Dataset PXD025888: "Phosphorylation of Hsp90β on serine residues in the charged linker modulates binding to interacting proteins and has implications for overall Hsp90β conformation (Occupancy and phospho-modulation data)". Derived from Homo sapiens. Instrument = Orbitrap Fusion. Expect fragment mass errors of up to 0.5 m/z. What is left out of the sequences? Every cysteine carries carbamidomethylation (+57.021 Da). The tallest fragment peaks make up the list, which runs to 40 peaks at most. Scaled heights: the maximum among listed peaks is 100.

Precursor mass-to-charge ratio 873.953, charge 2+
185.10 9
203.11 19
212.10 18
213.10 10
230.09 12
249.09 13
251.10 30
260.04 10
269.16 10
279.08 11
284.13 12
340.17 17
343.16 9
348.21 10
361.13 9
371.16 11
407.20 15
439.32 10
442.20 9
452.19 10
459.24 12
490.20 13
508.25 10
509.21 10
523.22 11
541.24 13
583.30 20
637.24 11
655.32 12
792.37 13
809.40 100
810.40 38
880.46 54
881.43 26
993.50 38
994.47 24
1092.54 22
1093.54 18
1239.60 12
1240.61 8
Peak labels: 269.16 -> y2 +NK[Label:13C(6)15N(2)]; 340.17 -> y3 +A; 439.32 -> y4 +V; 583.30 -> y6 +GS; 809.40 -> y8 +PE; 880.46 -> y9 +A; 993.50 -> y10 +L; 1092.54 -> y11 +V; 1239.60 -> y12 +F; 279.08 -> b2 +FM; 407.20 -> b3 +Q; 655.32 -> b5 +TF; 509.21 -> y5-NH3; 792.37 -> y8-NH3; 490.20 -> b4-H2O; 637.24 -> b5-H2O; 251.10 -> a2 or y2-H2O; 508.25 -> b4 or y5-H2O; 810.40 -> y8 isotope; 881.43 -> y9 isotope; 994.47 -> y10 isotope; 1093.54 -> y11 isotope; 1240.61 -> y12 isotope
Proposed sequence: FMQTFVLAPEGSVANK[Label:13C(6)15N(2)] (near certain, 99%)
Monoisotopic mass: 1745.8902 Da
Explained intensity: 73%
Bonds covered: 11 of 15
Protein: Ras GTPase-activating protein-binding protein 1 (G3BP1, Q13283)
Residues: 108-123
Taxon: Homo sapiens
Residues the ladder does not order: F1-M2, P9-E10, G11-S12, N15-K16